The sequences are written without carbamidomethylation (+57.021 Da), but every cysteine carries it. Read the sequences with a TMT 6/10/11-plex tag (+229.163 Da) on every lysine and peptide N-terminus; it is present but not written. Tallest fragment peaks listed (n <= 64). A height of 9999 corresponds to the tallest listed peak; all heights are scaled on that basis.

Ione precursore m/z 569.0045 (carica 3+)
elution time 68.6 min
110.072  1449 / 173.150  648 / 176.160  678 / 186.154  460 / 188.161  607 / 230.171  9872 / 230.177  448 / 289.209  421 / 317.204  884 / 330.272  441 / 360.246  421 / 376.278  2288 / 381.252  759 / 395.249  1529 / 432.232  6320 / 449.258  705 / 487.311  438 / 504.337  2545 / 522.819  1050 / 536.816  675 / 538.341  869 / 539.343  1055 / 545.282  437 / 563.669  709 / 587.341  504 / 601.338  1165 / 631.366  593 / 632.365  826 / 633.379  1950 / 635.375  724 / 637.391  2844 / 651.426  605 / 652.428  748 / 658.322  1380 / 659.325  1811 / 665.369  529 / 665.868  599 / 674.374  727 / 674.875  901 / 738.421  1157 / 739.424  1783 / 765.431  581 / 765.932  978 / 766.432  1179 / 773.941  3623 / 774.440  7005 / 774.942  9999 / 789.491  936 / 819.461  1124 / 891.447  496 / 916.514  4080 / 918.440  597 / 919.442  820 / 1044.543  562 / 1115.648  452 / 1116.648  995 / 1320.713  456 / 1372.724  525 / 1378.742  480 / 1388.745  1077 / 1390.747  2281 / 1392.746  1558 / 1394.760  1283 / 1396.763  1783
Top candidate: SDKPWEQK
How sure: 0.99
Close rivals: none
PTMs: only the fixed ones; Precursor error: +6.0 ppm; Backbone bonds with an ion: 7 of 7; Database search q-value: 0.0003; Protein match: Hemerythrin-like metal-binding protein (Dhaf_2262, B8FST2); Protein positions: 34-41; Species: Desulfitobacterium hafniense; Residues whose order the peaks leave open: none
Annotated peaks: tag ion 230.171, b2 432.232, y5 916.514, y6++ 637.391, y2 504.337, y1 376.278, y3 633.379, b3++ 395.249, b6++ 601.338, y4 819.461, b3 789.491, b1 317.204, b5++ 536.816, b7++ isotope 665.868, b7++ 665.369, y2-NH3 487.311, a1 289.209

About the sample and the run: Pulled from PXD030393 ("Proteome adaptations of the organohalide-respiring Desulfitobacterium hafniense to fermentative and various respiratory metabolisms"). The sample was taken from Desulfitobacterium hafniense DCB-2. Conditions of this sample: strain: DCB-2; material: cells; extract: OFF-Gel peptide fraction; fraction: 05. Protease used: trypsin. Recorded with HCD fragmentation (instrument: Orbitrap Fusion Lumos).